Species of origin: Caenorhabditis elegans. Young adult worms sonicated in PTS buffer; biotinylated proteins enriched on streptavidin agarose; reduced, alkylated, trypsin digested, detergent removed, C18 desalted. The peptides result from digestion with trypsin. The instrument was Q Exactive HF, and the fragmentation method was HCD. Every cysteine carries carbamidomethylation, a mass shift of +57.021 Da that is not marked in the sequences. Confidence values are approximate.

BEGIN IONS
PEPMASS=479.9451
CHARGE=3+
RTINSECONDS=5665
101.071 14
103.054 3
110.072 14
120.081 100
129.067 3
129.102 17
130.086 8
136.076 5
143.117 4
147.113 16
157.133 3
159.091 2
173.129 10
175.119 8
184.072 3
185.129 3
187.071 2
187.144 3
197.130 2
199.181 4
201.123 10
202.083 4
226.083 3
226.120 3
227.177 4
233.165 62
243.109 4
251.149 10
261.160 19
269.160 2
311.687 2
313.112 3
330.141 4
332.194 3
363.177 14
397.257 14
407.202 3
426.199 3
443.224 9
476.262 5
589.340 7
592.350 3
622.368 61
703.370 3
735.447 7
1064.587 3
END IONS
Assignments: 101.071 -> immonium Q, 110.072 -> immonium H, 120.081 -> immonium F, 129.102 -> y1-H2O, 130.086 -> y1-NH3, 147.113 -> y1, 173.129 -> internal LS-CO, 184.072 -> internal SN-H2O, 199.181 -> internal IL-CO, 201.123 -> internal LS, 202.083 -> internal SN, 226.120 -> internal PQ, 227.177 -> internal IL, 233.165 -> a2, 243.109 -> internal NQ, 251.149 -> internal HI, 261.160 -> b2, 311.687 -> y5(2+), 330.141 -> internal SNQ, 363.177 -> internal PQH, 397.257 -> y3, 443.224 -> internal LSNQ, 476.262 -> internal LPQH, 589.340 -> y10(2+), 622.368 -> y5, 735.447 -> y6, 1064.587 -> y9
Peptide matches: {"FILSNQLPQHIK": "99%"}
Formula: C67H108N18O17 | Calculated monoisotopic mass: 1436.8140 Da | Share of listed intensity explained: 88% | From protein: Ubiquitin carboxyl-terminal hydrolase 47 (CELE_T05H10.1, Q22240) | Location: 483-494 | Taxon: Caenorhabditis elegans | Order not fixed by the main ion series: F1-I2, S4-Q6, P8-Q9, H10-I11